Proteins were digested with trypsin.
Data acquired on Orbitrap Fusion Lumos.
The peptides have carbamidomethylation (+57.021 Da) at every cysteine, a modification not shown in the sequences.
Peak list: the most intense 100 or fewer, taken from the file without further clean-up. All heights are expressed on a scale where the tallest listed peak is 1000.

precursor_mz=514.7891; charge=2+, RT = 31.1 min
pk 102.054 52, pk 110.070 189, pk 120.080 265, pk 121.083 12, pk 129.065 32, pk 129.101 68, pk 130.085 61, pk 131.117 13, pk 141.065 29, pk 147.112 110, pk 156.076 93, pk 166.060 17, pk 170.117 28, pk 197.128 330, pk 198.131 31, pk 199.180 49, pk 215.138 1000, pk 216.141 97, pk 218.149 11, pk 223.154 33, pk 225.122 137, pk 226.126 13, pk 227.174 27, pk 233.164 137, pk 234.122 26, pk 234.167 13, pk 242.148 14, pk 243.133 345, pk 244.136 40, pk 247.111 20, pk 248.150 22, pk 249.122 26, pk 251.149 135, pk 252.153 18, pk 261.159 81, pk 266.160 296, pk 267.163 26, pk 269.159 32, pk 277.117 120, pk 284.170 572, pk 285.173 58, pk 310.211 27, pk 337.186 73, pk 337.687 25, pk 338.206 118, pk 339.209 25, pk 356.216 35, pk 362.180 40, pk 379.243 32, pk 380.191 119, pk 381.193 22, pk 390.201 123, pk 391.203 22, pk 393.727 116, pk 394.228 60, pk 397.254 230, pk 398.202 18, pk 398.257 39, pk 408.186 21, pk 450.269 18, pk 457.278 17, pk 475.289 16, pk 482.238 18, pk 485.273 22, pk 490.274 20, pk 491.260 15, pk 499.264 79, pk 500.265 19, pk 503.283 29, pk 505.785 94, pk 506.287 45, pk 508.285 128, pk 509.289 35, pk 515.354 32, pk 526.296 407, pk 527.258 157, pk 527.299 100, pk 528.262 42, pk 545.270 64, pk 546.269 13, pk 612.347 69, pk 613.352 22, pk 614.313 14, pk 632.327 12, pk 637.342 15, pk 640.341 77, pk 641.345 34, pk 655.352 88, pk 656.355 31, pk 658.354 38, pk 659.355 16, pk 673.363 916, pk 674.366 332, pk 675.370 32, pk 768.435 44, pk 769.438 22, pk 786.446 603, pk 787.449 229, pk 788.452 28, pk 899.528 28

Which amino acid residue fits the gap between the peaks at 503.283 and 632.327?
The distance between the peaks is 129.044, which fits the residue mass of glutamate (E), 129.043.

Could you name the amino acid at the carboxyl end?
That is lysine (K).

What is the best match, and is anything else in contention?
- ELLFEIHK 99%

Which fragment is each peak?
147.112 = y1, 284.170 = y2, 397.254 = y3, 526.296 = y4, 673.363 = y5, 337.186 = y5^2, 786.446 = y6, 393.727 = y6^2, 899.528 = y7, 450.269 = y7^2, 243.133 = b2, 356.216 = b3, 503.283 = b4, 632.327 = b5, 129.101 = y1-H2O, 130.085 = y1-NH3, 266.160 = y2-H2O, 379.243 = y3-H2O, 508.285 = y4-H2O, 655.352 = y5-H2O, 768.435 = y6-H2O, 225.122 = b2-H2O, 338.206 = b3-H2O, 485.273 = b4-H2O, 614.313 = b5-H2O, 102.054 = a1, 215.138 = a2, 475.289 = a4, 505.785 = precursor-H2O^2, 199.180 = internal LL-CO, 223.154 = internal IH-CO, 227.174 = internal LL, 233.164 = internal LF-CO, 249.122 = internal FE-CO, 251.149 = internal IH, 261.159 = internal LF, 277.117 = internal FE, 362.180 = internal EIH-H2O, 380.191 = internal EIH, 390.201 = internal LFE, 527.258 = internal FEIH, 110.070 = H immonium, 120.080 = F immonium, 121.083 = F immonium+i, 216.141 = a2+i, 226.126 = b2-H2O+i, 234.167 = internal LF-CO+i, 244.136 = b2+i, 252.153 = internal IH+i, 267.163 = y2-H2O+i, 285.173 = y2+i, 337.687 = y5^2+i, 339.209 = b3-H2O+i, 381.193 = internal EIH+i, 391.203 = internal LFE+i, 394.228 = y6^2+i, 398.257 = y3+i, 506.287 = precursor-H2O^2+i, 509.289 = y4-H2O+i, 527.299 = y4+i, 528.262 = internal FEIH+i, 656.355 = y5-H2O+i, 674.366 = y5+i, 675.370 = y5+2i, 769.438 = y6-H2O+i, 787.449 = y6+i, 788.452 = y6+2i

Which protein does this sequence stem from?
Uncharacterized protein (Fjoh_4599, A5FB19), residues 231 to 238.

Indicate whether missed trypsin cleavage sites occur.
It has none.

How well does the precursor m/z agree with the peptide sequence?
The error is -6.4 ppm relative to the theoretical m/z of 514.7924.